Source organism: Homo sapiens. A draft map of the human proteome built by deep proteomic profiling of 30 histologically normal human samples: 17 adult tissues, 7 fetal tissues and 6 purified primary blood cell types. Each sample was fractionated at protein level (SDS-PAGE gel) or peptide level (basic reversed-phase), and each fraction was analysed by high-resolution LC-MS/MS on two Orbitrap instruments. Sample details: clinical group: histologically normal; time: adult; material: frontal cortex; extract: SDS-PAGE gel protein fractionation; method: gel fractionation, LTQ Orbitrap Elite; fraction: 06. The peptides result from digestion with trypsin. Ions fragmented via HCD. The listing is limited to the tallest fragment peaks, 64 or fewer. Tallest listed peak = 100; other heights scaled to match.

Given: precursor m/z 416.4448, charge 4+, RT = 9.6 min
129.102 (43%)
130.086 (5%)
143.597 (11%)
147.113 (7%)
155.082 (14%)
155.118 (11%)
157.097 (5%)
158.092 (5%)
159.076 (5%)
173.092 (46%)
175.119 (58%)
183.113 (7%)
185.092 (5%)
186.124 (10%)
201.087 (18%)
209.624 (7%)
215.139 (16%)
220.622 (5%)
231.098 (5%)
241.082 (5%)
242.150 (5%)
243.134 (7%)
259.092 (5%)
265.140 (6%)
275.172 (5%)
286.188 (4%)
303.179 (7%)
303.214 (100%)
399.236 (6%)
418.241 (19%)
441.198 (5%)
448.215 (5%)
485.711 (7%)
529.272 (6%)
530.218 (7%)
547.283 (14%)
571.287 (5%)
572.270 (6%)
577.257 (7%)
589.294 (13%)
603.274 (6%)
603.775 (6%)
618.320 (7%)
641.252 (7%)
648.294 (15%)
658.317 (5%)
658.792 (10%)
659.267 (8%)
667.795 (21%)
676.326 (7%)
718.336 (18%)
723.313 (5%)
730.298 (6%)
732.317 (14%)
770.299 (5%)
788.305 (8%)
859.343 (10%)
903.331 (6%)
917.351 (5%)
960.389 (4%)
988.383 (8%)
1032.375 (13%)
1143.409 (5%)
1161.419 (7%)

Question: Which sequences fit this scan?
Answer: KAEEERDEEEDKR
Match confidence: near certain, 99%

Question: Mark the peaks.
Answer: y1 at 175.119, y2 at 303.214, y3 at 418.241, y3^2+ at 209.624, y4 at 547.283, y5 at 676.326, y9^2+ at 603.274, y10^2+ at 667.795, y11^2+ at 732.317, y1-NH3 at 158.092, y2-NH3 at 286.188, y2-NH3^2+ at 143.597, y4-H2O at 529.272, y4-H2O^2+ at 265.140, y5-H2O at 658.317, y10-H2O^2+ at 658.792, y11-H2O^2+ at 723.313, b2-NH3 at 183.113, b4-NH3 at 441.198, b8-NH3^2+ at 485.711, int. AE-CO at 173.092, int. AE at 201.087, int. EE-CO at 231.098, int. EE-H2O at 241.082, int. EE at 259.092, int. EERD at 530.218, y9^2+ isotope at 603.775

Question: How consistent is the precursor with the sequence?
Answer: The theoretical value, m/z 416.4446, yields a relative error of +0.5 ppm.

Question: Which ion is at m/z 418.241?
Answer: m/z: 418.241 | Ion: y3 | Description: the last 3 residues (DKR), charge 1+

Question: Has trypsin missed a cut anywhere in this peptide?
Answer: 3 missed, following K1, R6 and K12.

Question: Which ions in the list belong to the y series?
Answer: y1, y2, y3, y4, y5, y9, y10 and y11.